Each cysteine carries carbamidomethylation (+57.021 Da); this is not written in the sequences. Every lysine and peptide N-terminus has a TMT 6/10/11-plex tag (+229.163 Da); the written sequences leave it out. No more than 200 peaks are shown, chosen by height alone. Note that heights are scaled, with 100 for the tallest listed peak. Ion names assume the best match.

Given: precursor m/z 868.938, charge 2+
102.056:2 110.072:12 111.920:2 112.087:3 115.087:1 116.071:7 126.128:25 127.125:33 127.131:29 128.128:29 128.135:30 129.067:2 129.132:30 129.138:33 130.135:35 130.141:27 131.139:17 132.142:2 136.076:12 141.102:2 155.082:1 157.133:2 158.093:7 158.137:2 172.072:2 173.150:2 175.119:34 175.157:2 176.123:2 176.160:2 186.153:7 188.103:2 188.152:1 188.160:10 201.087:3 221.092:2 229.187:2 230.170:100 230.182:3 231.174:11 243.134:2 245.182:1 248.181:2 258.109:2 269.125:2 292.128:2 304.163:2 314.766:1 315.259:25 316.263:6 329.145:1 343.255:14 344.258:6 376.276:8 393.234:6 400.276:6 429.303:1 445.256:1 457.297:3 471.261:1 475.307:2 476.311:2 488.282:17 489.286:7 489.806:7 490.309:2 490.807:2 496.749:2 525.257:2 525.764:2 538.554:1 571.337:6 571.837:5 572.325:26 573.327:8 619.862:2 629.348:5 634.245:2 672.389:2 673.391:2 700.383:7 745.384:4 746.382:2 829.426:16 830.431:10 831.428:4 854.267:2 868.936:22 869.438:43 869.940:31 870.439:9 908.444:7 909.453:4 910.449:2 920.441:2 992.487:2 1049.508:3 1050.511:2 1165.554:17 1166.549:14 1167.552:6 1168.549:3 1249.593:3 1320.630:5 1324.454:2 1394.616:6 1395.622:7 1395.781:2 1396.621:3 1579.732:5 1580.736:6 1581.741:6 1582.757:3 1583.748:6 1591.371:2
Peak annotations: 175.119 [y1 +R], 304.163 [y2 +E], 488.282 [y4 +AL], 745.384 [y7 +GAE], 908.444 [y8 +Y], 1165.554 [y11 +GAE], 1394.616 [y14 +GGD], 343.255 [b1 +I], 400.276 [b2 +G], 457.297 [b3 +G], 572.325 [b4 +D], 629.348 [b5 +G], 700.383 [b6 +A], 829.426 [b7 +E], 992.487 [b8 +Y], 1049.508 [b9 +G], 1249.593 [b11 +AE], 1320.630 [b12 +A], 158.093 [y1-NH3], 471.261 [y4-NH3], 315.259 [a1], 429.303 [a3], 672.389 [a6], 868.936 [precursor++], 129.067 [internal GA], 201.087 [internal AE], 221.092 [internal YG], 243.134 [internal LE], 258.109 [internal GAE], 292.128 [internal YGA], 329.145 [internal GAEA], 102.056 [imm(E)], 112.087 [imm(R-NH3)], 136.076 [imm(Y)], 230.170 [intact tag], 126.128 [reporter], 127.125 [reporter], 127.131 [reporter], 128.128 [reporter], 128.135 [reporter], 129.132 [reporter], 129.138 [reporter], 130.135 [reporter], 130.141 [reporter], 131.139 [reporter], 132.142 [reporter isotope], 176.123 [y1 isotope], 231.174 [intact tag isotope], 316.263 [a1 isotope], 344.258 [b1 isotope], 489.286 [y4 isotope], 573.327 [b4 isotope], 746.382 [y7 isotope], 830.431 [b7 isotope], 831.428 [b7 2nd isotope], 869.438 [precursor++ isotope], 869.940 [precursor++ 2nd isotope], 870.439 [precursor++ 3rd isotope], 909.453 [y8 isotope], 910.449 [y8 2nd isotope], 1050.511 [b9 isotope], 1166.549 [y11 isotope], 1167.552 [y11 2nd isotope], 1168.549 [y11 3rd isotope], 1395.622 [y14 isotope], 1396.621 [y14 2nd isotope]
Possible peptides: {"IGGDGAEYGAEALER": "very high, 99%"}
PTMs: only the fixed ones | Intensity explained: 84% | Bond coverage: 13 of 14 | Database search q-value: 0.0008 | Protein match: Globin domain-containing protein (Q9CWS5) | Location: 18-32 | Species: Mus musculus | Precursor neutral mass: 1735.861 Da

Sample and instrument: The sample derives from Mus musculus. Sample details: strain: C57BL/6 background; material: tibialis anterior muscle; health: mixed: healthy and Duchenne muscular dystrophy models; time: 16 weeks of age; multiplexed genotypes: wild type, mdx, mdx52 (3 mice each); fraction: IEF fraction 70. Peptides were produced with trypsin as the protease. The instrument was Q Exactive, and the fragmentation method was HCD.